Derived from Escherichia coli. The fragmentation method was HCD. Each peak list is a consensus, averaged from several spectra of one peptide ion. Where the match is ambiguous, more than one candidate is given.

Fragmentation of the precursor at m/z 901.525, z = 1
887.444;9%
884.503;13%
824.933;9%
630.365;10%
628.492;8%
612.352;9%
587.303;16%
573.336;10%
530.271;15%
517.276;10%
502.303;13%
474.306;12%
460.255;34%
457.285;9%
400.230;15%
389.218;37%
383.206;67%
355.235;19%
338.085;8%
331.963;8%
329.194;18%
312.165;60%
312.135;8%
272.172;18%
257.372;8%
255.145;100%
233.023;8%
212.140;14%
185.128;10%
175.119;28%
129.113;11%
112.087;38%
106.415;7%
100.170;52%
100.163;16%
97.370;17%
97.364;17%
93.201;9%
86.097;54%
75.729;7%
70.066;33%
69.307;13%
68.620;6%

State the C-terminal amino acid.
Arginine, R.

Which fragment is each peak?
y1 +R	175.119
y2 +P	272.172
y3 +G	329.194
y4 +A	400.230
b2 +AL	185.128
b4 +IG	355.235
b5 +F	502.303
b6 +A	573.336
b7 +G	630.365
y4-NH3	383.206
y5-NH3	530.271
b7-H2O	612.352
a5	474.306
precursor-NH3	884.503
int IGFA	389.218
P immonium	70.066
L/I immonium	86.097
R-NH3 immonium	112.087
R immonium	129.113

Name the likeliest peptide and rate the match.
ALIGFAGPR
Confidence: firm, 99%

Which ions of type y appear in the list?
y1, y2, y3 and y4.

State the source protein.
Acetyl-coenzyme A carboxylase carboxyl transferase subunit beta (accD, P0A9Q5), residues 223 to 231.